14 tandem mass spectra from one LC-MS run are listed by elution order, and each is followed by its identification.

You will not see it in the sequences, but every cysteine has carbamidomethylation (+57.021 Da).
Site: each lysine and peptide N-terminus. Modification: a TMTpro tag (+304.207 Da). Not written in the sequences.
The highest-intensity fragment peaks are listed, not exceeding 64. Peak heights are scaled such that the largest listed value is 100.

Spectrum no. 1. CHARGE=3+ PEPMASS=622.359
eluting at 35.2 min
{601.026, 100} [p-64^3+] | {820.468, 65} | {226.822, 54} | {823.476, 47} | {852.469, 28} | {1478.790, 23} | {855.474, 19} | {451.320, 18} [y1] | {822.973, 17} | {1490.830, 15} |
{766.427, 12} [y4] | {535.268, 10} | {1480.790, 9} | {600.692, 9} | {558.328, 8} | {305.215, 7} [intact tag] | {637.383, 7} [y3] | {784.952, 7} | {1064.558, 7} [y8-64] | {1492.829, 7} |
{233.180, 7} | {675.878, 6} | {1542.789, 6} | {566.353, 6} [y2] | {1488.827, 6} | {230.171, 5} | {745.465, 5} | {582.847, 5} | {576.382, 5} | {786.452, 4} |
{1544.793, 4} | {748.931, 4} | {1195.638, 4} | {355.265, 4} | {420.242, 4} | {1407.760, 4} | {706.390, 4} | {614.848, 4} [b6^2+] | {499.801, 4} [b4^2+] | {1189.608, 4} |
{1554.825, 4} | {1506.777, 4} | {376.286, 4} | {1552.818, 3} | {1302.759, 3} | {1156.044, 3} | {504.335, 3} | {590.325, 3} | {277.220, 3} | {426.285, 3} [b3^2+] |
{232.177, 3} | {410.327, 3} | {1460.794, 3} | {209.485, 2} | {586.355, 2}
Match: KGGM(ox)TEADK (prob. 0.90)
Species: Bdellovibrio bacteriovorus

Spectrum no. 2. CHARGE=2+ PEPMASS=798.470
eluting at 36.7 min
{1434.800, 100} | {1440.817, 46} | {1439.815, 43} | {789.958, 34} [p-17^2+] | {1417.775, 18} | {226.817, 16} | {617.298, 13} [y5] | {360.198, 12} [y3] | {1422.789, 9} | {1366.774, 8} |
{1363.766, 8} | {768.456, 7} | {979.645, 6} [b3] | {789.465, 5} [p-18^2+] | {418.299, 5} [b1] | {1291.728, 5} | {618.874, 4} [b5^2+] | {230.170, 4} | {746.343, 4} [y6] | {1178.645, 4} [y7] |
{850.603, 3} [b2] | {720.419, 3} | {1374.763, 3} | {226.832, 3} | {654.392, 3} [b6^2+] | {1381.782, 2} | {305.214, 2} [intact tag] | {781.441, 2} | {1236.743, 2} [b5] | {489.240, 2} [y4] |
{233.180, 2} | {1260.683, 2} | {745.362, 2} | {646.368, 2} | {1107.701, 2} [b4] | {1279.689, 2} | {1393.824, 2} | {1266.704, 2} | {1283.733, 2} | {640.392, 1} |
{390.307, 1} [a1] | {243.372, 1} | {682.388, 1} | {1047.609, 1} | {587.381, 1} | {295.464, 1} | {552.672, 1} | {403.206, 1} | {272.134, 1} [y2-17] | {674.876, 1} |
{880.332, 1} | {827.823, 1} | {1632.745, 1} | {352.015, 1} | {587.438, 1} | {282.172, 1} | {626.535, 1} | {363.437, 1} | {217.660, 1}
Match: LKEQEANR (prob. 0.99)
Species: Bdellovibrio bacteriovorus

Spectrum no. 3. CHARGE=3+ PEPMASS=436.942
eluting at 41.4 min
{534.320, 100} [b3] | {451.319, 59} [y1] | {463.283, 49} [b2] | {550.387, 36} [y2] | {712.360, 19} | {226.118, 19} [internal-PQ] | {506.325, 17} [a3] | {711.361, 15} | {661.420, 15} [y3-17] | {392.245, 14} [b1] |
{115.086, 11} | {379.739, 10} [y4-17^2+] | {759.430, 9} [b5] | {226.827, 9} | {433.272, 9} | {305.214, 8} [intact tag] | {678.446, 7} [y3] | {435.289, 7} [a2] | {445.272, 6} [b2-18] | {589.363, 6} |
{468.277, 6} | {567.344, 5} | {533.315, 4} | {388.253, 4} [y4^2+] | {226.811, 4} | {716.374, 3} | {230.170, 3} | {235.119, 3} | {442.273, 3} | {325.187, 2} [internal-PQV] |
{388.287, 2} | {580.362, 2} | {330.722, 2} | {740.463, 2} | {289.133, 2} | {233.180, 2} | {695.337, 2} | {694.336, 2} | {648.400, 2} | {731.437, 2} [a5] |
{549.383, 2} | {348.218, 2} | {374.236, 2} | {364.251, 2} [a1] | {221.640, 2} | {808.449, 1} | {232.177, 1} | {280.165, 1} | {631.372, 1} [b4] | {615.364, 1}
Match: SAAPQVK (prob. 0.99)
Species: Bdellovibrio bacteriovorus

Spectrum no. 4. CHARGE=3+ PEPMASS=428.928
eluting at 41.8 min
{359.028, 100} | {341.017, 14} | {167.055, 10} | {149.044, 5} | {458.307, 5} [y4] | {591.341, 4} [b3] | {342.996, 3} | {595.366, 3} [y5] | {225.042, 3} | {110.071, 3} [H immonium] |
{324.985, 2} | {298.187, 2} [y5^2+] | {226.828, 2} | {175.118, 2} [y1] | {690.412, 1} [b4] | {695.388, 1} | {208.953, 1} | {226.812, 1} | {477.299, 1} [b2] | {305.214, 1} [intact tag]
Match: ATNVHAVLR (prob. 0.90)
Species: Bdellovibrio bacteriovorus

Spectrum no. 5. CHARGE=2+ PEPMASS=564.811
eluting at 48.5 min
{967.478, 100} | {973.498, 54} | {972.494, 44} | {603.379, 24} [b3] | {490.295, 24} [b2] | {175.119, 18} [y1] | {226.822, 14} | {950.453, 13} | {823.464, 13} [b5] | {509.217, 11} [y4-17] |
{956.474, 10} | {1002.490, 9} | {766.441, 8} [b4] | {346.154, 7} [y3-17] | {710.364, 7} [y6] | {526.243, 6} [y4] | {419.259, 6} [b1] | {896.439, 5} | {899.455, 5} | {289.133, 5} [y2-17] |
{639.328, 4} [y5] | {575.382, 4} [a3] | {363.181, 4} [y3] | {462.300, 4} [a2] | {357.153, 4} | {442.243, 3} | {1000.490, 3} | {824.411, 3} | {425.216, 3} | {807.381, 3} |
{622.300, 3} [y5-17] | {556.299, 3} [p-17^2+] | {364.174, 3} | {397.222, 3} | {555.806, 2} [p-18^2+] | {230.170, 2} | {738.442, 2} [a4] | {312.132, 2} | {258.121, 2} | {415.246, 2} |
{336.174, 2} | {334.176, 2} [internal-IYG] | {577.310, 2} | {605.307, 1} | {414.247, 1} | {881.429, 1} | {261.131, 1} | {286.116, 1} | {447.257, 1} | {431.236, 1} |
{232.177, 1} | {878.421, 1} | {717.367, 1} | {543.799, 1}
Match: NAIYGMR (prob. 0.99)
Species: Bdellovibrio bacteriovorus

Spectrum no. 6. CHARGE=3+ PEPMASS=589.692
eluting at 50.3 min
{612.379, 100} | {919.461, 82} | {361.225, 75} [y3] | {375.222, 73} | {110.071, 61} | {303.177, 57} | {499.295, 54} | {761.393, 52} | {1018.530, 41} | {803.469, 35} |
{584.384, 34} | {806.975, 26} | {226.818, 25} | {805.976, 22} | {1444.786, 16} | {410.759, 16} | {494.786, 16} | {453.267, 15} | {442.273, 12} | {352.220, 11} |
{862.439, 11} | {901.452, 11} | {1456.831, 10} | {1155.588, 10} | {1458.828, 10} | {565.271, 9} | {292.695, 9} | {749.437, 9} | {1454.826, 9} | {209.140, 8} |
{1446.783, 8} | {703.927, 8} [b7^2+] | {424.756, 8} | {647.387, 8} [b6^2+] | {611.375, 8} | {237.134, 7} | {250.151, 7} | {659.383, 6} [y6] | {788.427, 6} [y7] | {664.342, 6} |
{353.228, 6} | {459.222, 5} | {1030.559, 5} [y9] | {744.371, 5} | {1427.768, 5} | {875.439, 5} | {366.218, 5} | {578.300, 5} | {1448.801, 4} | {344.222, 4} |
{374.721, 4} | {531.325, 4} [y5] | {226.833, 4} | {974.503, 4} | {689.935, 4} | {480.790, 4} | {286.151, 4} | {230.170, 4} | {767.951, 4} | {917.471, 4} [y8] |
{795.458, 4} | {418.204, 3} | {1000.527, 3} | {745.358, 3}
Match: KLEEQGLVSR (prob. 0.90)
Species: Bdellovibrio bacteriovorus
Likely also present: HGIHVGTPVFDGAR, 3+, precursor 589.66. Ions: 303.18 y3, 418.20 y4, 499.30 b2, 565.27 y5, 612.38 b3, 664.34 y6, 749.44 b4, 761.39 y7, 862.44 y8, 919.46 y9, 1018.53 y10, 1155.59 y11

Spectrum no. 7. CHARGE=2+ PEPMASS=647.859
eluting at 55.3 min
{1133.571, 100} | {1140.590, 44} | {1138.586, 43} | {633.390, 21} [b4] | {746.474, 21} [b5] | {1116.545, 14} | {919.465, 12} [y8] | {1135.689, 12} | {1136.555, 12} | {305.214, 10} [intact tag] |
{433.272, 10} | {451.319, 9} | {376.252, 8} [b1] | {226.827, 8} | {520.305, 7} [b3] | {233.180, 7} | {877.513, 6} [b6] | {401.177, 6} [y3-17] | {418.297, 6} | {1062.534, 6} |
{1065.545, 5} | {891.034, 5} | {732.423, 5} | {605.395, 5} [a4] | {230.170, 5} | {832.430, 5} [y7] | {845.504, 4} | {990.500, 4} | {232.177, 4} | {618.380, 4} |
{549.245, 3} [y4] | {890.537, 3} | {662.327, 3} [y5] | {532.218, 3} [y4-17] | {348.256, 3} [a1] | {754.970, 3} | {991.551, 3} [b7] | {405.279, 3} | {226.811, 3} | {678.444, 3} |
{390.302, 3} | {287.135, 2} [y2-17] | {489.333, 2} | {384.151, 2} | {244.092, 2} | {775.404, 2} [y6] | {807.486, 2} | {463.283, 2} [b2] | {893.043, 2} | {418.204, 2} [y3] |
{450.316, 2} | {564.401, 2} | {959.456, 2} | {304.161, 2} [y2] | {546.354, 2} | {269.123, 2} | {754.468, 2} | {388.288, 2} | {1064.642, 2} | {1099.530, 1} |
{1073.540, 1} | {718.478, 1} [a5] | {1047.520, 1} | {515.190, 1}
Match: ASGLLMNER (prob. 0.99)
Species: Bdellovibrio bacteriovorus

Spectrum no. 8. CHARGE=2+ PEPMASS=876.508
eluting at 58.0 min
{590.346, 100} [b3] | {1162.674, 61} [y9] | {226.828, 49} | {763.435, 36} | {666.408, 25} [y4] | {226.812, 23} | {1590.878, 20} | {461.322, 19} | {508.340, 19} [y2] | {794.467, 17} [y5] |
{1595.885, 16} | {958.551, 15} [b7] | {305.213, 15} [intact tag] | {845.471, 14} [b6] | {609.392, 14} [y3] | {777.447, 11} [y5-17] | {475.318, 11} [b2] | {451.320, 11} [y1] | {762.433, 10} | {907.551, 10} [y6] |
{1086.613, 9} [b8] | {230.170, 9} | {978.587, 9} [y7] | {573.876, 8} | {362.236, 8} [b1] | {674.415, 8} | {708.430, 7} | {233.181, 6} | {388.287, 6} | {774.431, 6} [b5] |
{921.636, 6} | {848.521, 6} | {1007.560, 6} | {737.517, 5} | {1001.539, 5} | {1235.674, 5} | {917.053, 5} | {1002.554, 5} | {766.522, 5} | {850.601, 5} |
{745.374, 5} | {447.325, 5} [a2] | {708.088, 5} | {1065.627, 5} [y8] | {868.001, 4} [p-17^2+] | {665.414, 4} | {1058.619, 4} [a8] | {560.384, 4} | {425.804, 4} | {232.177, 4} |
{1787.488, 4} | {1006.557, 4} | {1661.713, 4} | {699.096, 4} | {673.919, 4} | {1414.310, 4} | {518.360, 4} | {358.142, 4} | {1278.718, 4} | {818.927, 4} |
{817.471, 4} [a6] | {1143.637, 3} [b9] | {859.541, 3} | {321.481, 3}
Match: GLDPSAIQGTGK (prob. 0.99)
Species: Bdellovibrio bacteriovorus

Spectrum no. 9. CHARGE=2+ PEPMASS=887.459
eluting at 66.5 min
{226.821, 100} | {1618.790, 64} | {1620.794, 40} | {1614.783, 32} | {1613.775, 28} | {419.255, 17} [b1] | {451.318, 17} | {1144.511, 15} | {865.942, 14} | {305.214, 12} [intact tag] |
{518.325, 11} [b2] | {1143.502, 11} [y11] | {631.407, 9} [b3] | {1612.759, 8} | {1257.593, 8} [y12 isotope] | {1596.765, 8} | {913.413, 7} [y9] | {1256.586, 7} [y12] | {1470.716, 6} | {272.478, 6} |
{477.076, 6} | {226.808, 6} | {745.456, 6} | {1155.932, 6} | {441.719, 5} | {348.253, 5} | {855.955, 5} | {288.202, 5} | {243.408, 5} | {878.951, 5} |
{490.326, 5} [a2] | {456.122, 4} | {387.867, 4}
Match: NVITEASYTMAGGR (prob. 0.90)
Species: Bdellovibrio bacteriovorus

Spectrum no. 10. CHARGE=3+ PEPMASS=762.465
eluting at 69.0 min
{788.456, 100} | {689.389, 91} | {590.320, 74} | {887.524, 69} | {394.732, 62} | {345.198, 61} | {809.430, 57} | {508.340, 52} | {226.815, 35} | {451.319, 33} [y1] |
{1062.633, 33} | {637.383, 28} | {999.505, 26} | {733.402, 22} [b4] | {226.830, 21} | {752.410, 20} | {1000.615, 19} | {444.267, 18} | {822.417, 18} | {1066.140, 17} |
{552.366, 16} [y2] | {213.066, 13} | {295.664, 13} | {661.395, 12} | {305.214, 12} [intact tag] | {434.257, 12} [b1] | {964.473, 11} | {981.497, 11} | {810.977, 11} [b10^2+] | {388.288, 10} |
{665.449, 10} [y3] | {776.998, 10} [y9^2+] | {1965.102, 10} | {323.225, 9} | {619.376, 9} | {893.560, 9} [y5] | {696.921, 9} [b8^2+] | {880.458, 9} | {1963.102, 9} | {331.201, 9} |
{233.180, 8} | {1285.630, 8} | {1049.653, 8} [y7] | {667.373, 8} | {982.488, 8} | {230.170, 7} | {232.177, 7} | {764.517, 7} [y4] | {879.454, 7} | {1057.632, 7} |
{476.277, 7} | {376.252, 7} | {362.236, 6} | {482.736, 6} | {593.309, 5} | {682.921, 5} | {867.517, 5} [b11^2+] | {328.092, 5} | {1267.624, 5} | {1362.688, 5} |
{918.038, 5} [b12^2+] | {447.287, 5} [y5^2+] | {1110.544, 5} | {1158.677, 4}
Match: EAIDKAGVEVLTK (prob. 0.90)
Species: Bdellovibrio bacteriovorus

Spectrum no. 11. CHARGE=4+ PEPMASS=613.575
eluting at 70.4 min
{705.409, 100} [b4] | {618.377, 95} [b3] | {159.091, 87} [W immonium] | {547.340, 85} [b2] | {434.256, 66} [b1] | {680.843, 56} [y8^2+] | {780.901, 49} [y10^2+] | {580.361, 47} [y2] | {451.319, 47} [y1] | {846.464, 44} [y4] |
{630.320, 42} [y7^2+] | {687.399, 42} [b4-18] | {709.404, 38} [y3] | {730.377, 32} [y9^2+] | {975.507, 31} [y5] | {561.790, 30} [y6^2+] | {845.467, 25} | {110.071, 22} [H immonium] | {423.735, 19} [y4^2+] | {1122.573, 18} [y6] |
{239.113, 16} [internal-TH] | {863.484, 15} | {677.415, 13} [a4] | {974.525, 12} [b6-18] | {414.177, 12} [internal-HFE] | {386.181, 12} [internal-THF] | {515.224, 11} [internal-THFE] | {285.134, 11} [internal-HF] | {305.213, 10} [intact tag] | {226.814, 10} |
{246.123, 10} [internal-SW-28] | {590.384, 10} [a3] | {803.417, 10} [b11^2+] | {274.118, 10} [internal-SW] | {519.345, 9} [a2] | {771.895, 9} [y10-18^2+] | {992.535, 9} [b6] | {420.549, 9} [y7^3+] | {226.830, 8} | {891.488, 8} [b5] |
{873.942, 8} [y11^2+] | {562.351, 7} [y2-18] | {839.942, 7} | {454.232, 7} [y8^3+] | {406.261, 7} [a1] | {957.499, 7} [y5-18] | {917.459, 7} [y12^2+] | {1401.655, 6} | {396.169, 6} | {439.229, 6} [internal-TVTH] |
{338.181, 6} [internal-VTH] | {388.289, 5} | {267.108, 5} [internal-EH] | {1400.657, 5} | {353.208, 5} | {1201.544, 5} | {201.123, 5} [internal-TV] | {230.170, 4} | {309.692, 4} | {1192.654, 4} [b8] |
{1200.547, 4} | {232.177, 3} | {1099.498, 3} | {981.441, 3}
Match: ELASWTVTHFEHEEK (prob. 0.99)
Species: Bdellovibrio bacteriovorus

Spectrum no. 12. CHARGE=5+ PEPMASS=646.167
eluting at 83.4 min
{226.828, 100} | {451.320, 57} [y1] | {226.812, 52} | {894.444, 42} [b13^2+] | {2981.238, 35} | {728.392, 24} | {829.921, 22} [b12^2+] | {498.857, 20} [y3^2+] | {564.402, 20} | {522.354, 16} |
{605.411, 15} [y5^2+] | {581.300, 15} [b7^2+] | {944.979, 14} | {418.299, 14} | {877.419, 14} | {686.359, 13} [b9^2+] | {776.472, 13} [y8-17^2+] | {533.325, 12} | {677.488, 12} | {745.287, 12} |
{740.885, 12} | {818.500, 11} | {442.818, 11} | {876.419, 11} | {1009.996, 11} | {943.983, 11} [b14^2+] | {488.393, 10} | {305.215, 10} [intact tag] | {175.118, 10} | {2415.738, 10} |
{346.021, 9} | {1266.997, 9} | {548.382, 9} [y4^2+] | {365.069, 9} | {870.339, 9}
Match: EIDMRPDPITADEVMNVIKK (prob. 0.90)
Species: Bdellovibrio bacteriovorus

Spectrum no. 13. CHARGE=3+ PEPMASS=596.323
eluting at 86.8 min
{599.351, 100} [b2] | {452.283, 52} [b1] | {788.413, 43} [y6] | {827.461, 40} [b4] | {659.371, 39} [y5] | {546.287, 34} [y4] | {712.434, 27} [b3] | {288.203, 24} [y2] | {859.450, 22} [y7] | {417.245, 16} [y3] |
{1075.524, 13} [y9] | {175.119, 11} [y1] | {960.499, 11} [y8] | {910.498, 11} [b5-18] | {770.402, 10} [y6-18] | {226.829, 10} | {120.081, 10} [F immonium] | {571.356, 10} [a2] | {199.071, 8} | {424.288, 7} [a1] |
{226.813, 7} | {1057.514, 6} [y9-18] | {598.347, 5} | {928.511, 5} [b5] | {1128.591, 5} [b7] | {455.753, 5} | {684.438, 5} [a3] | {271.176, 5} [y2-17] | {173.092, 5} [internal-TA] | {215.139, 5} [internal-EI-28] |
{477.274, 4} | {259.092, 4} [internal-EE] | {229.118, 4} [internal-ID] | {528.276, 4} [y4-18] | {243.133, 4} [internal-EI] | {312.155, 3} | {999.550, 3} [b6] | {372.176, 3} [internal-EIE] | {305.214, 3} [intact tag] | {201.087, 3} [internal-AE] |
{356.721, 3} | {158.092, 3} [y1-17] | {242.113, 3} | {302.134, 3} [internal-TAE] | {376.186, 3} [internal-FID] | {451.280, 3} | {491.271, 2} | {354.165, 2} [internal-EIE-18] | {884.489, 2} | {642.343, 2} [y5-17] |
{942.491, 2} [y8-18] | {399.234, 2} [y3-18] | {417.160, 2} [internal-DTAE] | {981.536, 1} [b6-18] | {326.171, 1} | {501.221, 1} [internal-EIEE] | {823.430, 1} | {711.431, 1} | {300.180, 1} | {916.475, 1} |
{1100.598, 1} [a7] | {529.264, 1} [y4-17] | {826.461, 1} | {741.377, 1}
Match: FFIDTAEIEEIR (prob. 0.99)
Species: Bdellovibrio bacteriovorus

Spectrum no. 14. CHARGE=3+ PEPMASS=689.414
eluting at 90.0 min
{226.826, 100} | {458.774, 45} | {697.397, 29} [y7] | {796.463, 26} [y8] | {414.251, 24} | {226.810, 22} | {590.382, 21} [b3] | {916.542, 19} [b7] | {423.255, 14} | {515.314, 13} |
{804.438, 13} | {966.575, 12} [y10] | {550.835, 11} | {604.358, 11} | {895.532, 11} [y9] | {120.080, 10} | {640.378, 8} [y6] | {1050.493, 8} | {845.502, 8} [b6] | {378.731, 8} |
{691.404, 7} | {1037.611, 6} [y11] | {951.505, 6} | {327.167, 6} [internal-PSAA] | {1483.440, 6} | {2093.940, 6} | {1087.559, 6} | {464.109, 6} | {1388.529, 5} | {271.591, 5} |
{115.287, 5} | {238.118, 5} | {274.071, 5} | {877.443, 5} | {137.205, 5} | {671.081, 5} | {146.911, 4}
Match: ALTPSAALAAVVGASPLPR (prob. 0.99)
Species: Bdellovibrio bacteriovorus

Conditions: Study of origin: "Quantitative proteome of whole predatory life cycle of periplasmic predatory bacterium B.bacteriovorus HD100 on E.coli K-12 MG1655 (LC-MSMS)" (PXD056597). Material from Bdellovibrio bacteriovorus HD100 was analysed. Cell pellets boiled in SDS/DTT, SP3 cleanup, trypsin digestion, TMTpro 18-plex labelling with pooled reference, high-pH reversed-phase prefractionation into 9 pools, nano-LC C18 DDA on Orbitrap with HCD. Sample details: strain: HD100 and K-12 MG1655; material: cell pellet; genotype: wild type; medium: Ca/HEPES buffer. The protein sample was treated with trypsin for digestion. Which instrument? Orbitrap Fusion Lumos.